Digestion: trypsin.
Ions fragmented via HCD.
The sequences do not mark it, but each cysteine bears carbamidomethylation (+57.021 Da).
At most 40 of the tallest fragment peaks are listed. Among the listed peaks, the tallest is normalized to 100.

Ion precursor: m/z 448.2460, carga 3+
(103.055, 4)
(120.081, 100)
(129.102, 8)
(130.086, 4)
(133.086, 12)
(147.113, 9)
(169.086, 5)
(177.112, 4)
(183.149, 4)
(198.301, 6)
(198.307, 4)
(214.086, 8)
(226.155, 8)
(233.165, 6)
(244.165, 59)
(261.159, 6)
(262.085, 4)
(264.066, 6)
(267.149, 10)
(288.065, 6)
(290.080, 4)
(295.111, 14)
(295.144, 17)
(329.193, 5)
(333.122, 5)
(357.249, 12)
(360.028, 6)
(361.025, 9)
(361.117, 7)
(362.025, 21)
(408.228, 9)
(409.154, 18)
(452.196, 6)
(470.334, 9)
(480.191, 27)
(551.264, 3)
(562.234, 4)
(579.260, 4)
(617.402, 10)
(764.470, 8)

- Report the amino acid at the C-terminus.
  K (lysine).

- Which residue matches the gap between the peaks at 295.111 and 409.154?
  That is a gap of 114.043, so it matches asparagine (N) (residue mass 114.043).

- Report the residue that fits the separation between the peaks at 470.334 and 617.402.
  The gap comes to 147.068. The residue that fits is phenylalanine (F), residue mass 147.068.

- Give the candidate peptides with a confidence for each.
  FM[+15.9949]NAVFFLLPK
Conf.: 99%
Close rivals: none found

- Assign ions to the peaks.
  imm. F = 120.081, y2 = 244.165, b4 = 480.191, b3 = 409.154, internal FF = 295.144, b2 = 295.111, y3 = 357.249, y5 = 617.402, internal FF-CO = 267.149, y1 = 147.113, internal FFL = 408.228, y4 = 470.334, y1-H2O = 129.102, y2-H2O = 226.155, y6 = 764.470, internal FL = 261.159, a4 = 452.196, internal FL-CO = 233.165, internal M[+15.9949]NA = 333.122, b5 = 579.260, b5-NH3 = 562.234, internal M[+15.9949]N = 262.085, y1-NH3 = 130.086, a5 = 551.264

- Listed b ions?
  b2, b3, b4 and b5.

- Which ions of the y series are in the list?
  y1, y2, y3, y4, y5 and y6.

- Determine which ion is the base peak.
  The signal at m/z 120.081 is annotated imm. F: the immonium ion of phenylalanine.

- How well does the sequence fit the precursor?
  Calculated m/z: 448.2458; error: +0.5 ppm.